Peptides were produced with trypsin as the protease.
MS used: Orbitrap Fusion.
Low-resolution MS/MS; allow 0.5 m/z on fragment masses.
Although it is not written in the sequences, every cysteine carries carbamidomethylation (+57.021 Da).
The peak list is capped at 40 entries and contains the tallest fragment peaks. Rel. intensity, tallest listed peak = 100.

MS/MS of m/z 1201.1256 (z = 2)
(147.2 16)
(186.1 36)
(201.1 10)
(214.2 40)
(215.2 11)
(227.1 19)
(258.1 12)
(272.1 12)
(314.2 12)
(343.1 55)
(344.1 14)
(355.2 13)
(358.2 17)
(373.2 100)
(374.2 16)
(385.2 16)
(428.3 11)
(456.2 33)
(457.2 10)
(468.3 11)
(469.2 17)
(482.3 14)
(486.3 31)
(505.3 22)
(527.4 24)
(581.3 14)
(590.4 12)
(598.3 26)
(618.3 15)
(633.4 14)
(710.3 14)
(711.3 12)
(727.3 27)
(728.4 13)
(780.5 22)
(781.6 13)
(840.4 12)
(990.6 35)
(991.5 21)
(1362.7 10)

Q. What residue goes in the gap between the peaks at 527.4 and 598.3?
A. Gap: 70.9 | Match: alanine (A) | Residue mass: 71.0

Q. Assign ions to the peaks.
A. 147.2 is y1, 373.2 is y3, 486.3 is y4, 633.4 is y5, 780.5 is y6, 990.6 is y8, 214.2 is b2, 343.1 is b3, 456.2 is b4, 527.4 is b5, 598.3 is b6, 727.3 is b7, 840.4 is b8, 258.1 is y2-18, 355.2 is y3-18, 468.3 is y4-18, 469.2 is y4-17, 581.3 is b6-17, 710.3 is b7-17, 186.1 is a2, 428.3 is a4, 374.2 is y3 13C, 457.2 is b4 13C, 728.4 is b7 13C, 991.5 is y8 13C

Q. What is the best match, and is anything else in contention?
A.
* NVELAAEIAEGWQPIFFLPEK: 99%

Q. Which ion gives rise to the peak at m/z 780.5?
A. The m/z 780.5 peak is y6, meaning the last 6 residues (FFLPEK), charge 1+.

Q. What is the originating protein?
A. Luciferase-like oxidoreductase (MSMEI_6425, I7GFZ2), residues 175 to 195.

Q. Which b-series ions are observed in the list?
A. b2, b3, b4, b5, b6, b7 and b8.

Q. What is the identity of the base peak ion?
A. The peak at m/z 373.2 comes from y3, that is, the last 3 residues (PEK), charge 1+.